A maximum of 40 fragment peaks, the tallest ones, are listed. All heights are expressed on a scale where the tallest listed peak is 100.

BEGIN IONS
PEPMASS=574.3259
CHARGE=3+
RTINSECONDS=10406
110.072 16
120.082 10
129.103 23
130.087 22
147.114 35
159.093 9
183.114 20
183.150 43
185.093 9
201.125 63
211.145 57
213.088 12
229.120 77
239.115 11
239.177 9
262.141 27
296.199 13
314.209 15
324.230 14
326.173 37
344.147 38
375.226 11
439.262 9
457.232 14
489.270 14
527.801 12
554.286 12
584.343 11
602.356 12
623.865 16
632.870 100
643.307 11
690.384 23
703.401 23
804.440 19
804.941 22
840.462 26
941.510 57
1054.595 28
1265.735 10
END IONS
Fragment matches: 147.114 -> y1 | 262.141 -> y2 | 375.226 -> y3 | 489.270 -> y4 | 602.356 -> y5 | 703.401 -> y6 | 840.462 -> y7 | 941.510 -> y8 | 1054.595 -> y9 | 527.801 -> y9^2 | 584.343 -> y10^2 | 632.870 -> y11^2 | 690.384 -> y12^2 | 804.440 -> y14^2 | 229.120 -> b2 | 457.232 -> b4 | 554.286 -> b5 | 129.103 -> y1-H2O | 130.087 -> y1-NH3 | 623.865 -> y11-H2O^2 | 201.125 -> a2 | 314.209 -> a3 | 183.150 -> int PL-CO | 185.093 -> int DP-CO | 211.145 -> int PL | 213.088 -> int DP | 239.115 -> int TH | 324.230 -> int PLI | 326.173 -> int LDP | 344.147 -> int N(+0.98)LD | 110.072 -> Imm-H | 804.941 -> y14^2 13C
Peptide call: LN(+0.98)LDPLITHTLNLDK
P(correct): 99%
Mods: deamidation on N2; Calculated monoisotopic mass: 1719.9407 Da; Precursor error: +8.8 ppm; Share of listed intensity explained: 91%; Cleavages seen: 14 of 14; Protein: Alcohol dehydrogenase 6 (ADH6, P28332); Position in protein: 341-355; Protein's organism: Homo sapiens

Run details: The sample was sourced from Homo sapiens. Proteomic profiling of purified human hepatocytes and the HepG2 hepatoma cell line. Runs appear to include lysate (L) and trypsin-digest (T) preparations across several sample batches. Sample conditions: method: Q Exactive, LC-MS/MS. Peptides were produced with trypsin as the protease. Precursors were fragmented using HCD.